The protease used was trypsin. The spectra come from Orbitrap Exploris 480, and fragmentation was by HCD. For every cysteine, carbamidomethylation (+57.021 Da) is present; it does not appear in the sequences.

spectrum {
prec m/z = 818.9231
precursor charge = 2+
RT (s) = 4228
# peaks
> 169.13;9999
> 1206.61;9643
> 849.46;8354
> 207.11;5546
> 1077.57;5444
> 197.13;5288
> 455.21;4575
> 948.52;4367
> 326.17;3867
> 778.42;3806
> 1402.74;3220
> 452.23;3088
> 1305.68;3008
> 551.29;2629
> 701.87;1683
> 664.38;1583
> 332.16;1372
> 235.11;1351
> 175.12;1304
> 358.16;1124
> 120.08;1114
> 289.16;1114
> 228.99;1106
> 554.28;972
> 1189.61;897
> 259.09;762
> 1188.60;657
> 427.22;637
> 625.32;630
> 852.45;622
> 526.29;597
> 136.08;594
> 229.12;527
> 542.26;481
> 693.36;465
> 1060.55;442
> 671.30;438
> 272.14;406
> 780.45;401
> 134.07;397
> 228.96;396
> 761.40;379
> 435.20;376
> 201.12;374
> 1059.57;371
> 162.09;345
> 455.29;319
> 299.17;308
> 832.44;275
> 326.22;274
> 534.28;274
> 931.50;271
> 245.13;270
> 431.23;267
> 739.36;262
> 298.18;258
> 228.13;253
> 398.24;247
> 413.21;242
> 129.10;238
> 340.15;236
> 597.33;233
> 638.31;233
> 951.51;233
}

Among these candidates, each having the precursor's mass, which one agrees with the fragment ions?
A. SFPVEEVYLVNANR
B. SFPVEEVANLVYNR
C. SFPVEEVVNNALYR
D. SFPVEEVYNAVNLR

Result: B, SFPVEEVANLVYNR. Matching the b and y ions to the spectrum gives 12 for A, 16 for B, 11 for C and 11 for D.

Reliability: confident, 99%
What each peak is: 120.08 [imm F], 136.08 [imm Y], 169.13 [int. PV-CO], 175.12 [y1], 197.13 [int. PV], 201.12 [int. VE-CO], 207.11 [a2], 228.13 [int. NL], 229.12 [int. VE], 235.11 [b2], 245.13 [int. FP], 259.09 [int. EE], 272.14 [y2-NH3], 289.16 [y2], 299.17 [int. ANL], 326.17 [int. PVE], 332.16 [b3], 340.15 [int. VEE-H2O], 358.16 [int. VEE], 413.21 [b4-H2O], 431.23 [b4], 452.23 [y3], 455.21 [int. PVEE], 542.26 [b5-H2O], 551.29 [y4], 554.28 [int. PVEEV], 625.32 [int. PVEEVA], 664.38 [y5], 671.30 [b6-H2O], 701.87 [y12++], 761.40 [y6-NH3], 778.42 [y6], 832.44 [y7-NH3], 849.46 [y7], 931.50 [y8-NH3], 948.52 [y8], 1060.55 [y9-NH3], 1077.57 [y9], 1188.60 [y10-H2O], 1189.61 [y10-H2O isotope], 1206.61 [y10], 1305.68 [y11], 1402.74 [y12]